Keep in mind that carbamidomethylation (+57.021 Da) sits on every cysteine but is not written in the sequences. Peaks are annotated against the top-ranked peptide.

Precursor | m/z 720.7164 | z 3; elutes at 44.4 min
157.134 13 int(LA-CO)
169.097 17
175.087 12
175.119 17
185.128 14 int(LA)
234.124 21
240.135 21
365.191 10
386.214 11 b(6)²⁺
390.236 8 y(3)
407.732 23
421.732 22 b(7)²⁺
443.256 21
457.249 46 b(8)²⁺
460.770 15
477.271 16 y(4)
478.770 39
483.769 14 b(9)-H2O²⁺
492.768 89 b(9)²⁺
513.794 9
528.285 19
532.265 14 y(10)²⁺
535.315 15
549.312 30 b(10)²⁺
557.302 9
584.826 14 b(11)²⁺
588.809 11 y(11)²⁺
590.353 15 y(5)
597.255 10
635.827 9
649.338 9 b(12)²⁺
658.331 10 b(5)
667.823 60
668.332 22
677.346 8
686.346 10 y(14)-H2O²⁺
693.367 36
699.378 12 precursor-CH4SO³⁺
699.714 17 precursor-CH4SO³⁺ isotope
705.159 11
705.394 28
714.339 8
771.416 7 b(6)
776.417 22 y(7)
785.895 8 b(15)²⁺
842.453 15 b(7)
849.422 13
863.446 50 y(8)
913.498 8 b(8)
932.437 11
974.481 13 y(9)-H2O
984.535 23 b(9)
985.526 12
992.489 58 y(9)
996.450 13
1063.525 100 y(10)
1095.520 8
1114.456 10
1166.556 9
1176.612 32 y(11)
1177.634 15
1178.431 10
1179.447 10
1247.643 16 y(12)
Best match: M[+15.9949]RKPELAAAIAQ[+0.9840]SADLSKDK, 99%
Mods: oxidation on M1 and deamidation on Q12
Monoisotopic mass: 2159.1256 Da
Order taken from the database: M1-E5, A14-D15, K18-K20

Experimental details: Proteins were cut into peptides with trypsin. The instrument in this experiment was Q Exactive HF-X; ions were fragmented by HCD.